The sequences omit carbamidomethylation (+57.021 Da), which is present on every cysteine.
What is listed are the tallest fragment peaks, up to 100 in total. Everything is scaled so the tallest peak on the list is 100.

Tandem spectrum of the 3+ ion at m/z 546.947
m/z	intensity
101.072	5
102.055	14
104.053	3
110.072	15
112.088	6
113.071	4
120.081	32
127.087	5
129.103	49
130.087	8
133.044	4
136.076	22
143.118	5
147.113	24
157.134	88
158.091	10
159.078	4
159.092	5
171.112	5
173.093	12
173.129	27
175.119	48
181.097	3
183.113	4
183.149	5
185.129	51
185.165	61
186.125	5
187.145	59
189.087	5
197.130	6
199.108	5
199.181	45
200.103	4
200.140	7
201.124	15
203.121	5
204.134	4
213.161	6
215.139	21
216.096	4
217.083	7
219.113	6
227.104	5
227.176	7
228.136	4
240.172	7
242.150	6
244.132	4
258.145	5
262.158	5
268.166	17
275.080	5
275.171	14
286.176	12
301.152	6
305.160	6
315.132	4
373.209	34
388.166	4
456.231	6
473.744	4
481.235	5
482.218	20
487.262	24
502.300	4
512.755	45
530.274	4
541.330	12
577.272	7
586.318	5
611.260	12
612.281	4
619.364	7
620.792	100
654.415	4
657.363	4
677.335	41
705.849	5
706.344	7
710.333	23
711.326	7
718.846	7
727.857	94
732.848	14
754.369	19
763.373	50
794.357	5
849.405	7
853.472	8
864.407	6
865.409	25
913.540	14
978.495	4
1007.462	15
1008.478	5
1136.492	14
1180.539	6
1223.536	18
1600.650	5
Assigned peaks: 102.055 imm. E; 112.088 imm. R-NH3; 120.081 imm. F; 133.044 imm. C(cam); 157.134 a2; 158.091 y1-NH3; 159.078 int GT; 173.093 int AT; 173.129 int LS-CO; 175.119 y1; 183.113 int LS-H2O; 185.129 b2; 187.145 int TL-CO; 189.087 int SE-CO; 197.130 int TL-H2O; 201.124 int LS; 215.139 int TL; 217.083 int SE; 268.166 b3-H2O; 286.176 b3; 305.160 y2-NH3; 373.209 int ATLS; 482.218 y3; 512.755 y8++; 577.272 y9++; 611.260 y4; 612.281 y10-NH3++; 620.792 y10++; 677.335 y11++; 710.333 y5; 718.846 y12-H2O++; 727.857 y12++; 754.369 y13-H2O++; 763.373 y13++; 849.405 y6-NH3; 1007.462 y8-NH3; 1223.536 y10-NH3
Possible identities:
- LATLSEGTRVECFR: 0.99
Share of listed intensity explained: 62%
Cleavages seen: 10 of 13
Source protein: Clustered mitochondria protein homolog (clu1, Q7RY84)
Residues: 768-781

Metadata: Species: Neurospora crassa. Conditions of this sample: strain: FGSC 2489; genotype: wild type; medium: Vogel's salts, pre-grown on 2% sucrose; treatment: D-xylose; dose: 2 mM; time: 2 minute. Protein cleavage by trypsin. The mass spectrometer was Q Exactive.